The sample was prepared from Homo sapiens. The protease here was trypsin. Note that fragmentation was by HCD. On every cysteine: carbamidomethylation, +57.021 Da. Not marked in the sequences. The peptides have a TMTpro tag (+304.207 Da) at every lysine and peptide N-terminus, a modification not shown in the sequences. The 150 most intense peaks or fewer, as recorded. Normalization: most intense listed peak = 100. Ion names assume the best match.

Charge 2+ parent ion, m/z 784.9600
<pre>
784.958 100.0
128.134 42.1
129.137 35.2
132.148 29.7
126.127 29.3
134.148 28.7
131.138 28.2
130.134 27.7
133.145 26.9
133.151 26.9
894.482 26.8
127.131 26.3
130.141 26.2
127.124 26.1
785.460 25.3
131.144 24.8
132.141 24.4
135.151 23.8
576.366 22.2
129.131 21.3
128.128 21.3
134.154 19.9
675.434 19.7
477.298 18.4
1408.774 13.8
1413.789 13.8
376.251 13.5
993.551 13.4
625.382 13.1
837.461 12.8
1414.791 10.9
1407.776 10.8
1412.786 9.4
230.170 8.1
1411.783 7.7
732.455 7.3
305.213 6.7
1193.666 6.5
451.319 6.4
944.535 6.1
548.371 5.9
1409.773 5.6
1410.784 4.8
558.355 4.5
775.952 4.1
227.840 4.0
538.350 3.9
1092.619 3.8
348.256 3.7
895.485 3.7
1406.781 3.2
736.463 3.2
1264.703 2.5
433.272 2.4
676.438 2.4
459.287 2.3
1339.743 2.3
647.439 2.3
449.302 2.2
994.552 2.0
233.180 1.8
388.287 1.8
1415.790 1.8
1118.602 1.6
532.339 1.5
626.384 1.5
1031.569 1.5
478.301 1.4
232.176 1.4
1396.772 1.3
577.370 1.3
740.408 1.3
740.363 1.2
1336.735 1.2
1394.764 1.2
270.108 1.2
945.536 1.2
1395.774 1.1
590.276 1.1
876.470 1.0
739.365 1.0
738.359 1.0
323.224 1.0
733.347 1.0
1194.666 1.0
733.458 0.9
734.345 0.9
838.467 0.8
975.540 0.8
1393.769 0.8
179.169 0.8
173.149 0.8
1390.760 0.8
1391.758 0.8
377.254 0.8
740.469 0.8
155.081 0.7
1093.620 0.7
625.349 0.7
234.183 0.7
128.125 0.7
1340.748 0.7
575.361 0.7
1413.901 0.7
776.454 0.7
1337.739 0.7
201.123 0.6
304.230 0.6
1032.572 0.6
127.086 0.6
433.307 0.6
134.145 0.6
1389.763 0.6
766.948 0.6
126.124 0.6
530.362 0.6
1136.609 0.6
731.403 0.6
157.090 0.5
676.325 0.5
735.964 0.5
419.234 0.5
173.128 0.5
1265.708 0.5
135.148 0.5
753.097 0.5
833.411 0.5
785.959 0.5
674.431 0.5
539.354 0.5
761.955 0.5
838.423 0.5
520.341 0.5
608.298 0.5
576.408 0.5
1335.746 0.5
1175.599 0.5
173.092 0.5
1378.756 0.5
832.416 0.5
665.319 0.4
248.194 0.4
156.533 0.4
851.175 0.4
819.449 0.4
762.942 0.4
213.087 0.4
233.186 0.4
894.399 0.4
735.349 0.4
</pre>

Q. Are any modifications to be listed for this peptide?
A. Nope.

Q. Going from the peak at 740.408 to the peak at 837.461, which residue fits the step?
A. Gap 97.053: proline (P), residue mass 97.053.

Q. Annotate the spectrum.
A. 784.958 parent^2+ | 128.134 reporter | 129.137 reporter | 132.148 reporter | 126.127 reporter | 134.148 reporter | 131.138 reporter | 130.134 reporter | 133.145 reporter | 133.151 reporter | 894.482 y6 | 127.131 reporter | 130.141 reporter | 127.124 reporter | 785.460 parent^2+ isotope | 131.144 reporter | 132.141 reporter | 135.151 reporter | 576.366 b3 | 129.131 reporter | 128.128 reporter | 134.154 reporter | 675.434 b4 | 477.298 b2 | 376.251 b1 | 993.551 y7 | 625.382 y3 | 837.461 y5 | 732.455 b5 | 305.213 cleaved tag | 1193.666 y9 | 451.319 y1 | 944.535 b7 | 548.371 a3 | 558.355 b3-H2O | 775.952 parent-H2O^2+ | 538.350 y2 | 1092.619 y8 | 348.256 a1 | 895.485 y6 isotope | 676.438 b4 isotope | 459.287 b2-H2O | 647.439 a4 | 449.302 a2 | 994.552 y7 isotope | 1118.602 b9 | 626.384 y3 isotope | 1031.569 b8 | 478.301 b2 isotope | 577.370 b3 isotope | 740.408 y4 | 270.108 GPD internal | 945.536 b7 isotope | 876.470 y6-H2O | 1194.666 y9 isotope | 733.458 b5 isotope | 838.467 y5 isotope | 975.540 y7-H2O | 377.254 b1 isotope | 155.081 GP internal | 1093.620 y8 isotope | 128.125 reporter | 776.454 parent-H2O^2+ isotope | 201.123 TV internal | 1032.572 b8 isotope | 127.086 GP-CO internal | 433.307 y1-H2O | 134.145 reporter | 126.124 reporter | 419.234 y5^2+ | 173.128 TV-CO internal | 135.148 reporter | 785.959 parent^2+ 2nd isotope | 539.354 y2 isotope | 520.341 y2-H2O | 819.449 y5-H2O | 213.087 PD internal

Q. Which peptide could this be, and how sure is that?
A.
1) ATVVGPDSSK | very high, 99%

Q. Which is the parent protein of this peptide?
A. Protein RRP5 homolog (PDCD11, Q14690), residues 1205 to 1214.

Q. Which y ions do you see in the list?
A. y1, y2, y3, y4, y5, y6, y7, y8 and y9.

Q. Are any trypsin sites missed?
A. No missed cleavages.